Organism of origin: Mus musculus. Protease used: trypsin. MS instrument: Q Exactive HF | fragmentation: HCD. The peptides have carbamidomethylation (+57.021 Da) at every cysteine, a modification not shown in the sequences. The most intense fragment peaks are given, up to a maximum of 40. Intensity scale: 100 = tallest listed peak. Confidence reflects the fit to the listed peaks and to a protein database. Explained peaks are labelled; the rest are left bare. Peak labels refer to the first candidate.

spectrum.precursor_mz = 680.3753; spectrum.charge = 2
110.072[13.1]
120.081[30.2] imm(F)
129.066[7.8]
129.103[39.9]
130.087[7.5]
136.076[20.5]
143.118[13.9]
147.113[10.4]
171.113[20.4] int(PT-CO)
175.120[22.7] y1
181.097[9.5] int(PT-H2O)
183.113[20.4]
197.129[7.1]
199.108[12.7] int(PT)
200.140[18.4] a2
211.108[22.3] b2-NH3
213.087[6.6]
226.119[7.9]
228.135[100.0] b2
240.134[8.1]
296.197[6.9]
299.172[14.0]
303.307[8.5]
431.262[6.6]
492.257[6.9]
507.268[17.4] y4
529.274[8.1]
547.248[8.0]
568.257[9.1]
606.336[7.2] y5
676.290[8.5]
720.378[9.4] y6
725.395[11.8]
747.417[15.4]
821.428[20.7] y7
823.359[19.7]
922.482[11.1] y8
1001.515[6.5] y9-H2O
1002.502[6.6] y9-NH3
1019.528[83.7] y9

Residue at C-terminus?
That is arginine (R).

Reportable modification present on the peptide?
Modifications to report: none.

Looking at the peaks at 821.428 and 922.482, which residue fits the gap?
The gap is 101.054, which matches threonine (T), residue mass 101.048.

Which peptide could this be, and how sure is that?
- LNIPTTNVFANR, secure

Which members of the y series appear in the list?
y1, y4, y5, y6, y7, y8 and y9.